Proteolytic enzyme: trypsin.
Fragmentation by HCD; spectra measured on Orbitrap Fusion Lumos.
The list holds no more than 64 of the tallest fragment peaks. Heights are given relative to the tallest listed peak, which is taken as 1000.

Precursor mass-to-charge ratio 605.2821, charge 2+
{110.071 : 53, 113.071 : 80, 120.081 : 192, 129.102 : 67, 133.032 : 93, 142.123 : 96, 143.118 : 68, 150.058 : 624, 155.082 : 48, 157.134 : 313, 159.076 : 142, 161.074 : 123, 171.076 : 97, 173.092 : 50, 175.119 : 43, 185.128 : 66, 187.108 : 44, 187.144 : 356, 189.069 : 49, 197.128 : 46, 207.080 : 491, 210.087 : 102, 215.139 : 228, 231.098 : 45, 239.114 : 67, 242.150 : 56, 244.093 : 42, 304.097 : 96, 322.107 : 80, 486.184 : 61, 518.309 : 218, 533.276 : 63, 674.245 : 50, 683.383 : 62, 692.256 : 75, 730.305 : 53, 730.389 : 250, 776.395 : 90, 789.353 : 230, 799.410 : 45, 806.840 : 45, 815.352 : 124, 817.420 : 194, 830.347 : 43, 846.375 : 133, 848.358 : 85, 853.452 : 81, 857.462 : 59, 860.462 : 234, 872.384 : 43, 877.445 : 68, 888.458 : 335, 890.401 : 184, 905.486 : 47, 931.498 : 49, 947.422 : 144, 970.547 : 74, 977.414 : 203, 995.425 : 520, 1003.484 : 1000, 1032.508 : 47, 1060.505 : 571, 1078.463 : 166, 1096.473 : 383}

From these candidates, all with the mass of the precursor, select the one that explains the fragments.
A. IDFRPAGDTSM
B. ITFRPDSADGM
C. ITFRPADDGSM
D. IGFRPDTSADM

Candidate B, ITFRPDSADGM. The matched b and y ions number 3 for A, 14 for B, 8 for C and 3 for D.

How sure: 0.99
Peak labels: 150.058 y1 +M, 207.080 y2 +G, 322.107 y3 +D, 692.256 y7, 848.358 y8 +R, 995.425 y9 +F, 1096.473 y10 +T, 215.139 b2 +IT, 518.309 b4 +FR, 730.389 b6 +PD, 817.420 b7 +S, 888.458 b8 +A, 1003.484 b9 +D, 1060.505 b10 +G, 189.069 y2-H2O, 304.097 y3-H2O, 674.245 y7-H2O, 830.347 y8-H2O, 977.414 y9-H2O, 1078.463 y10-H2O, 197.128 b2-H2O, 799.410 b7-H2O, 187.144 a2, 860.462 a8, 1032.508 a10, 159.076 internal SA, 244.093 internal ADG, 486.184 internal PDSAD, 120.081 F immonium